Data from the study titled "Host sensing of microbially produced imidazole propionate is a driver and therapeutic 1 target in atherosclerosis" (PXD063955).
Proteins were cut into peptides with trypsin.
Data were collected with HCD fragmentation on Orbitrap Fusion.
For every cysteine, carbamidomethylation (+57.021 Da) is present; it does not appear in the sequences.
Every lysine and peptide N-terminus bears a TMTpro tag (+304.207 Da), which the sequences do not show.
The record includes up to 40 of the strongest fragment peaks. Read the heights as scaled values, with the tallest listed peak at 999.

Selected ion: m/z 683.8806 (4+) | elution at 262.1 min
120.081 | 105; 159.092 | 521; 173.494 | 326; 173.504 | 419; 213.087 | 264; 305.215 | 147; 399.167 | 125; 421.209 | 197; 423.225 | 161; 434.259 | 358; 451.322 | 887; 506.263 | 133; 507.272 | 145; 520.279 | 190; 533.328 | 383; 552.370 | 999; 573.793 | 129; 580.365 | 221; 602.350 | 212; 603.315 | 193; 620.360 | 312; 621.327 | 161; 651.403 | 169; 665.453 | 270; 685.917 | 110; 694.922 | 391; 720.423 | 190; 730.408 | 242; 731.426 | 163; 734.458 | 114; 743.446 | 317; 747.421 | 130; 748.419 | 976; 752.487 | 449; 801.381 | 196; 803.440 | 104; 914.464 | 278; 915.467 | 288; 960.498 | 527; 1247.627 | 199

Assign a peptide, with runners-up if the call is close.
{"EVSQPDWTPPPEVTLSLTK": 0.99}

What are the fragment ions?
{"W immonium": 159.092, "internal PD": 213.087, "intact tag": 305.215, "internal PDW": 399.167, "internal PPPE": 421.209, "internal PPEV": 423.225, "b1": 434.259, "y1": 451.322, "internal PPPEV": 520.279, "b2": 533.328, "y2": 552.370, "b3-H2O": 602.350, "b3": 620.360, "internal PPPEVT": 621.327, "y3": 665.453, "y10-H2O 2+": 685.917, "y10 2+": 694.922, "a4": 720.423, "b4-H2O": 730.408, "y11 2+": 743.446, "b4": 748.419, "y4": 752.487, "b6": 960.498, "b8": 1247.627}

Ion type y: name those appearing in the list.
y1, y2, y3, y4, y10 and y11.

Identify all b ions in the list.
b1, b2, b3, b4, b6 and b8.

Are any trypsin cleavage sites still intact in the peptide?
It has none.